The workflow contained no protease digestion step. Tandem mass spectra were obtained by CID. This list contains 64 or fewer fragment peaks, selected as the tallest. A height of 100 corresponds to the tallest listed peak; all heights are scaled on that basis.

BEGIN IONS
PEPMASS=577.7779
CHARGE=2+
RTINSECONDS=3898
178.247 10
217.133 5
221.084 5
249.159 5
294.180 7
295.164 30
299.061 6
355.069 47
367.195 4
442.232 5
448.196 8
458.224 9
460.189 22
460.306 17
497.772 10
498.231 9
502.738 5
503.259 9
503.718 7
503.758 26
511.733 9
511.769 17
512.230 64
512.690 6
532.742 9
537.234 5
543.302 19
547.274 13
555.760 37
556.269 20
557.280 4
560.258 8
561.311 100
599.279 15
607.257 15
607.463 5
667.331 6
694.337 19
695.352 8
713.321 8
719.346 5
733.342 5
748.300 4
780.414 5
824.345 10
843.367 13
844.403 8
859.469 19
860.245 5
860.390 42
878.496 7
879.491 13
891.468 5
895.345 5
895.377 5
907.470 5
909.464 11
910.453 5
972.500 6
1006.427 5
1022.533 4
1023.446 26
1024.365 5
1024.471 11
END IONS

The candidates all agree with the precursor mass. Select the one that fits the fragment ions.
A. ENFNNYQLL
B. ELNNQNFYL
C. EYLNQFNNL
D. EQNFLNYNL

B, which is ELNNQNFYL. b and y ions matched in the spectrum: 1 for A, 7 for B, 1 for C and 1 for D.

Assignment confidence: near certain
Peak labels: {"295.164": "y2", "442.232": "y3", "556.269": "y4", "599.279": "b5", "713.321": "b6", "843.367": "b7-NH3", "860.390": "b7", "895.377": "y7-NH3", "1006.427": "b8-NH3", "1023.446": "b8"}
Probably mixed in: FPEIDLEKY [z=2] - y5 667.331, y6 780.414, b7 844.403, b8 972.500